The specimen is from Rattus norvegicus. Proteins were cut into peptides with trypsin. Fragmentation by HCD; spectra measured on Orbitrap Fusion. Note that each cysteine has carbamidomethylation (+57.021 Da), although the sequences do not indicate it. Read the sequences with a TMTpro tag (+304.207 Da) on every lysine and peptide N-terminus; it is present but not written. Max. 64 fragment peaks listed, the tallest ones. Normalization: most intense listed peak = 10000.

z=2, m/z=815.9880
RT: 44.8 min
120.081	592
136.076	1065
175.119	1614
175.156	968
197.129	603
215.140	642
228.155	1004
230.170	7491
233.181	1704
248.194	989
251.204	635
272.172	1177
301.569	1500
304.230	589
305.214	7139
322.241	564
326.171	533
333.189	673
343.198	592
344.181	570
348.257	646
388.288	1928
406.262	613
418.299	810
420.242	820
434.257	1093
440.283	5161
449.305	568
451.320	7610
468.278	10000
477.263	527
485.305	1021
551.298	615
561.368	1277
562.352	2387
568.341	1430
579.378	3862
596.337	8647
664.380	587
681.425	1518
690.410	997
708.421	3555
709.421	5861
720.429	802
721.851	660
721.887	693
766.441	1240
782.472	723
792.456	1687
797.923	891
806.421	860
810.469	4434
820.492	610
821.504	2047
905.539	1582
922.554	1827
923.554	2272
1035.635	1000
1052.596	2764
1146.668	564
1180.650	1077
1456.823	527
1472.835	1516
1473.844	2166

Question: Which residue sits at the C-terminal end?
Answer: Lysine (K).

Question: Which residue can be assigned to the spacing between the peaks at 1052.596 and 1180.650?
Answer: A residue mass of 128.059, that of glutamine (Q), matches the observed gap of 128.054.

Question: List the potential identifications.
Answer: YQLTLEQK
Certainty: confident, 99%

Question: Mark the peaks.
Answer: imm Y = 136.076 | internal-LT-H2O = 197.129 | internal-LT = 215.140 | tag ion = 305.214 | internal-TLE-H2O = 326.171 | internal-QLT = 343.198 | internal-TLE = 344.181 | a1 = 440.283 | y1 = 451.320 | b1 = 468.278 | y2-H2O = 561.368 | y2-NH3 = 562.352 | a2 = 568.341 | y2 = 579.378 | b2 = 596.337 | a3 = 681.425 | y3-H2O = 690.410 | y3 = 708.421 | b3 = 709.421 | a4 = 782.472 | b4-H2O = 792.456 | b4 = 810.469 | y4 = 821.504 | b5-H2O = 905.539 | y5 = 922.554 | b5 = 923.554 | y6 = 1035.635 | b6 = 1052.596 | y7-NH3 = 1146.668 | b7 = 1180.650

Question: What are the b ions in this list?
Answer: b1, b2, b3, b4, b5, b6 and b7.